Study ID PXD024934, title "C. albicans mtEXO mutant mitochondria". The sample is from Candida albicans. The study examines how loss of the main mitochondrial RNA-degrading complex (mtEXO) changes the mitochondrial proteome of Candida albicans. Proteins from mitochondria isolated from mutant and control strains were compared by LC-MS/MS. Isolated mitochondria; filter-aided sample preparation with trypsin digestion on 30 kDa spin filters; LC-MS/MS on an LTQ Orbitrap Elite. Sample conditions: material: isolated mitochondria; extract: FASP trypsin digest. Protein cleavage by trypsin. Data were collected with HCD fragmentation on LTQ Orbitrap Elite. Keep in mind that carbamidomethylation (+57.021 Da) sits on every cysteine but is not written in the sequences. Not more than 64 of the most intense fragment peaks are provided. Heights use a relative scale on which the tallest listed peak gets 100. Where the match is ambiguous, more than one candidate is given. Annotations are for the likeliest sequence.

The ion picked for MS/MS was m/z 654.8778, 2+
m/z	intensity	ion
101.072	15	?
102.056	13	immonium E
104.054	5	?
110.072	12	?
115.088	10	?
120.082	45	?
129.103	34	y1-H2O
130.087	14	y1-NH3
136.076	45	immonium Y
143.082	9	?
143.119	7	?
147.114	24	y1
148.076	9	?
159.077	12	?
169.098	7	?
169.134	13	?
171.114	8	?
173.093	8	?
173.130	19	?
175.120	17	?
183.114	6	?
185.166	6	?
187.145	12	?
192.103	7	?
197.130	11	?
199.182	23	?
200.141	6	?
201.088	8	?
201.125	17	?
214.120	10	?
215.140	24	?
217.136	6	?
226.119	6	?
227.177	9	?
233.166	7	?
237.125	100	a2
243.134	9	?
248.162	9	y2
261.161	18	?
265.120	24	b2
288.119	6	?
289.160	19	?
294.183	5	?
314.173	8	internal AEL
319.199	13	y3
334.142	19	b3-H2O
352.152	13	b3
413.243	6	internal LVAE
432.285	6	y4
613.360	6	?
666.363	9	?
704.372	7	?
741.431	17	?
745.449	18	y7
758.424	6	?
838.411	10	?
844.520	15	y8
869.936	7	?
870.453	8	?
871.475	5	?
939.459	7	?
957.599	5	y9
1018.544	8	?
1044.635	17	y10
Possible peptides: {"TYSLVAELIATK": 0.99}
Calculated mass: 1307.7337 Da
Precursor mass error: +5.6 ppm
Matched intensity: 43%
Bond coverage: 8 of 11
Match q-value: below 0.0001
Protein match: Endoplasmic reticulum transmembrane protein (CAALFM_C202410WA, A0A1D8PGL1)
Residues: 121-132
Observed mass: 1307.741 Da
Order not fixed by the main ion series: T1-Y2, A6-L8